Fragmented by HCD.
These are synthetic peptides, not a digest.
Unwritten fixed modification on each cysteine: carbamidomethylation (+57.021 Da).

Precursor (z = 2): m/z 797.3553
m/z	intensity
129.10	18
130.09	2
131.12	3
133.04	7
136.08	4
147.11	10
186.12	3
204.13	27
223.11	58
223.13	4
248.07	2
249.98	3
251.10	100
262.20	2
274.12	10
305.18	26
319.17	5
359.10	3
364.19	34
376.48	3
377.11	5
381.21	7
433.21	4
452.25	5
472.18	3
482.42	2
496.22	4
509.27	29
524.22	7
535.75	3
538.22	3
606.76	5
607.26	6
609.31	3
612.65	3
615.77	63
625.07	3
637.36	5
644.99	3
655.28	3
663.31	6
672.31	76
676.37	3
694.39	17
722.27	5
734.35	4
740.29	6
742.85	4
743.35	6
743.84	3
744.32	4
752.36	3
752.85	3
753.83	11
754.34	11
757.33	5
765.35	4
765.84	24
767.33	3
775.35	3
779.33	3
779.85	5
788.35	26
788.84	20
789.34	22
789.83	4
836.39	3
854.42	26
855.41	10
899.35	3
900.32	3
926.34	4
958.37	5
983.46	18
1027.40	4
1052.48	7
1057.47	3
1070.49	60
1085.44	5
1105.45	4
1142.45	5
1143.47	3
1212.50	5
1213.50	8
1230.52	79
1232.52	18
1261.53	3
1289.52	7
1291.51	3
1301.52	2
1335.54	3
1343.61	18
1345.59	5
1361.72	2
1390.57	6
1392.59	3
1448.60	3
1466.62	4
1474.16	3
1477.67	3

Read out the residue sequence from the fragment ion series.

The neutral mass of the precursor (m/z 797.3553, 2+) is 1592.696 Da.

The y series goes from the C-terminus, and its starting value is water plus a proton (19.018):
y1 147.11: +128.09 = K
y2 204.13: +57.02 = G
y3 305.18: +101.05 = T
y4 452.25: +147.07 = F
y5 509.27: +57.02 = G
y6 637.36: +128.09 = K
y7 694.39: +57.03 = G
y8 854.42: +160.03 = C(+57.02)
y9 983.46: +129.04 = E
y10 1070.49: +87.03 = S
y11 1230.52: +160.03 = C(+57.02)
y12 1343.61: +113.09 = L/I
Going from the last y ion to the whole peptide (MH+): 250.09 = maybe S + Y; order not shown

We read the b series from the N-terminus, starting from a proton (1.007):
b2 251.10: +250.09 = maybe S + Y; order not shown
b3 364.19: +113.09 = L/I
b4 524.22: +160.03 = C(+57.02)
b6 740.29: +216.07 = maybe D + T, or E + S; order not shown
b7 900.32: +160.03 = C(+57.02)
b9 1085.44: +185.12 = maybe G + K; order not shown
b10 1142.45: +57.01 = G
b11 1289.52: +147.07 = F
b12 1390.57: +101.05 = T
The last b ion falls 185.12 short of MH+ minus water, which corresponds to maybe G + K; order not shown

What the steps support is <250.09>LCSECGKGFTGK; they leave the rest open. Mass does not tell L from I, so L stands for either.

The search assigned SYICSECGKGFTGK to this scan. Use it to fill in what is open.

The gap of 250.09 is SY, calculated 250.095.
Peptide mass: 1592.696 Da (calculated).

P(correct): 0.99
Labelled peaks: y(1)-H2O at 129.10, y(1)-NH3 at 130.09, Imm-C(cam) at 133.04, Imm-Y at 136.08, y(1) at 147.11, y(2)-H2O at 186.12, y(2) at 204.13, a(2) at 223.11, internal-CS at 248.07, b(2) at 251.10, internal-IC at 274.12, y(3) at 305.18, internal-CSE-H2O at 359.10, b(3) at 364.19, internal-CSE at 377.11, y(4) at 452.25, a(4) at 496.22, y(5) at 509.27, b(4) at 524.22, y(10)++ at 535.75, y(11)-H2O++ at 606.76, y(11)-NH3++ at 607.26, y(11)++ at 615.77, y(6) at 637.36, y(12)-H2O++ at 663.31, y(12)++ at 672.31, y(7)-H2O at 676.37, y(7) at 694.39, b(6)-H2O at 722.27, b(6) at 740.29, y(13)++ at 753.83, y(13)++ M+1 at 754.34, parent-H2O++ at 788.35, parent-NH3++ at 788.84, parent-NH3++ M+1 at 789.34, y(8) at 854.42, b(7) at 900.32, y(9) at 983.46, y(10)-H2O at 1052.48, y(10) at 1070.49, b(9) at 1085.44, b(10) at 1142.45, y(11)-H2O at 1212.50, y(11)-NH3 at 1213.50, y(11) at 1230.52, a(11) at 1261.53, b(11) at 1289.52, y(12) at 1343.61, b(12) at 1390.57